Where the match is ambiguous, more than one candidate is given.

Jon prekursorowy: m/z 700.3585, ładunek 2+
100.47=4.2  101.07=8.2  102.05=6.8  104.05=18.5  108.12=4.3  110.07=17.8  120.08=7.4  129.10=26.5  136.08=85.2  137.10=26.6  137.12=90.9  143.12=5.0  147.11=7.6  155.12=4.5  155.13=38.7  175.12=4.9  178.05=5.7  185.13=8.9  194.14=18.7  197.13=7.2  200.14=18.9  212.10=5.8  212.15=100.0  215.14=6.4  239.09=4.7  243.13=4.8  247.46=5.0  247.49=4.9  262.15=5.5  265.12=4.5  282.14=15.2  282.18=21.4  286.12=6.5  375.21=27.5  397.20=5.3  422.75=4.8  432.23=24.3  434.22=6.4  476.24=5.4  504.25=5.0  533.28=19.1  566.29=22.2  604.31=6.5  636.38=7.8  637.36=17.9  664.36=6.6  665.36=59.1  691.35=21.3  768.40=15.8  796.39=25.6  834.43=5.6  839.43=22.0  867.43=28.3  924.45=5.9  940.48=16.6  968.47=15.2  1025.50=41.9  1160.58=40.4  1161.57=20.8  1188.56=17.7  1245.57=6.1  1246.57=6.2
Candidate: R(+10.01)DNVAVMATGYGK(+8.01)
P(correct): 0.99
Not ruled out: none
Formula: C46[13C]12H96N12[15N]6O19S
Theoretical neutral mass: 1398.7045 Da
Bond coverage: 9 of 12
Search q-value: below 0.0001
Protein's organism: Homo sapiens
Measured neutral mass: 1398.702 Da
Fragment annotation:
ion	m/z
y2	212.15
y1-H2O	137.12
Imm-Y	136.08
b6	665.36
b10	1025.50
a11	1160.58
y1	155.13
b8	867.43
y3	375.21
b7	796.39
y4	432.23
b5	566.29
precursor-H2O++	691.35
y5	533.28
y2-H2O	194.14
Imm-M	104.05
a6	637.36
b11	1188.56
b2	282.14
b9	968.47
y6	604.31
b8++	434.22
y8	834.43
b10-H2O++	504.25
b2-NH3	265.12

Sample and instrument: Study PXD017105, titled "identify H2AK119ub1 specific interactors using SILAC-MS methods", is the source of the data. Sample species: Homo sapiens. The sample: strain: HEK293T; material: nuclear extract pull-down; extract: mononucleosome pull-down, in-gel digest; bait: H2AK119ub1 mononucleosome and unmodified H2A mononucleosome mixed. Digestion was done with trypsin. Instrument used: Q Exactive. Fragmentation used: HCD.